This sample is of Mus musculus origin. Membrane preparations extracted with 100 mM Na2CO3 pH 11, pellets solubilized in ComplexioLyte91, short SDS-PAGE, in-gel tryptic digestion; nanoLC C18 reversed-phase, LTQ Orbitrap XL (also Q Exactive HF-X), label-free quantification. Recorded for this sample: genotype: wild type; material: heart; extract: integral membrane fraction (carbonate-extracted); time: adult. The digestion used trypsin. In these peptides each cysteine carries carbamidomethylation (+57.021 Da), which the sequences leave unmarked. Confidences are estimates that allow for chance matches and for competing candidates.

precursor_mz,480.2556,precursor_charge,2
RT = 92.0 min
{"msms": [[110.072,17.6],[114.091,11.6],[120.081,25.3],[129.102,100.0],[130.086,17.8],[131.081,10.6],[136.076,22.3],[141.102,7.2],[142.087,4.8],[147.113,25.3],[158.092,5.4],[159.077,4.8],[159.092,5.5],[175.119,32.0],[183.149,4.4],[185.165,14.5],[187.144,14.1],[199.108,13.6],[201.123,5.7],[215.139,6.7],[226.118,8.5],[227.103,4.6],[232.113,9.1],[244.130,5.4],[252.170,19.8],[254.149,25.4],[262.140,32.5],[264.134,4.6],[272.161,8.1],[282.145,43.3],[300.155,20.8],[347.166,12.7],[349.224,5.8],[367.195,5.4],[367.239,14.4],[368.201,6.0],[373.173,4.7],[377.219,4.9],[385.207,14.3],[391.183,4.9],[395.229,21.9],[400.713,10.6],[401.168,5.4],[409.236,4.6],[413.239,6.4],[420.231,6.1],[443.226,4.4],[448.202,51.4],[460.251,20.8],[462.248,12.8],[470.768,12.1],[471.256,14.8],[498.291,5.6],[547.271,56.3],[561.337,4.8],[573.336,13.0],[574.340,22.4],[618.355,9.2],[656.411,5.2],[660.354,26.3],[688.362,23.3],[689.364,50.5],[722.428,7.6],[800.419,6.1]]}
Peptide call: [Formyl]-IGTLVGEDK - 90%
PTMs: formylation on the N-terminus
Elemental formula: C41H70N10O16
Calculated mass: 958.4971 Da
Matched intensity: 47%
Taxon: Mus musculus
Observed mass: 958.497 Da
Stretches of unproven order: none
Peaks accounted for: 114.091: a1 | 129.102: y1-H2O | 130.086: y1-NH3 | 142.087: b1 | 147.113: y1 | 199.108: b2 | 244.130: y2-H2O | 262.140: y2 | 272.161: a3 | 282.145: b3-H2O | 300.155: b3 | 373.173: y3-H2O | 391.183: y3 | 395.229: b4-H2O | 400.713: y8-H2O^2+ | 401.168: int(VGED) | 413.239: b4 | 448.202: y4 | 547.271: y5 | 660.354: y6 | 800.419: y8-H2O